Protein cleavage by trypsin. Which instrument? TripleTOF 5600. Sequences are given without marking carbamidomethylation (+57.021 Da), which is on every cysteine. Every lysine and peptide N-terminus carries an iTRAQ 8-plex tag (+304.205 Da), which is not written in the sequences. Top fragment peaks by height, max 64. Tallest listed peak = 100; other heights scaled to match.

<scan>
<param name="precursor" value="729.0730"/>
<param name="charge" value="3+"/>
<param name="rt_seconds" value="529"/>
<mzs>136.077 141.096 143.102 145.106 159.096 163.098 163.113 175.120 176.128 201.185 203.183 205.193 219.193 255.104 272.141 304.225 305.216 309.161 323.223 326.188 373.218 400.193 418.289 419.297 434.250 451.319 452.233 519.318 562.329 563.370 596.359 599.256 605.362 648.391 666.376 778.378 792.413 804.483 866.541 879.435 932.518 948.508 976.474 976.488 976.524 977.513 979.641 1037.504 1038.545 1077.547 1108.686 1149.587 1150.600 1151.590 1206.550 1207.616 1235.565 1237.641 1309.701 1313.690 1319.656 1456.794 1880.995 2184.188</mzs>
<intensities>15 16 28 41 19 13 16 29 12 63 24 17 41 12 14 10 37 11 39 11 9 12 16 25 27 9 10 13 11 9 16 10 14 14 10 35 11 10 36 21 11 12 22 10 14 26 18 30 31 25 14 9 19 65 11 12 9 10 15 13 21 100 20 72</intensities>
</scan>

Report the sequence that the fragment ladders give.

Precursor neutral mass is 2184.197 Da (m/z 729.0730, charge state 3+).

Reading the y ions from the C-terminus, with water plus a proton (19.018) as the start:
y1 175.120: +156.102 = R
y3 452.233: +277.113 = a gap that may be N + Y (this step gives no order)
y ion 778.378: +326.145 = a gap consistent with Y + Y
y ion 879.435: +101.057 = T
y ion 976.488: +97.053 = P
y ion 1077.547: +101.059 = T
y ion 1319.656: +242.109 = a gap that may be E + L/I, or N + Q (this step gives no order)
Last y ion to whole peptide (MH+): 865.55 = a gap that may be E + K(+304.21), after taking off the terminal +304.21 (this step gives no order)

For the b series, read from the N-terminus and start from a proton (1.007):
b1 434.250: +433.243 = E with the terminal +304.21
b2 866.541: +432.291 = K(+304.21)
b3 979.641: +113.100 = L/I
b4 1108.686: +129.045 = E

Sequence with mass gaps: EKLETPT[326.145 Da][277.113 Da]R. Mass does not tell L from I, so L stands for either.

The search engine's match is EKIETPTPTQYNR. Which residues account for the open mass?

326.145: PTQ, 326.159 by calculation
277.113: YN, 277.106 by calculation
The peptide's calculated mass is 2184.200 Da.

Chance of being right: 0.99
Matched peaks:
- 175.120: y1 +R
- 452.233: y3 +YN
- 778.378: y6 +PTQ
- 879.435: y7 +T
- 976.488: y8 +P
- 1077.547: y9 +T
- 1319.656: y11 +IE
- 434.250: b1 +E
- 866.541: b2 +K
- 979.641: b3 +I
- 1108.686: b4 +E
- 605.362: b5++ +T
- 272.141: y2-NH3
- 596.359: b5-H2O++
- 136.077: Y immonium
- 305.216: cleaved tag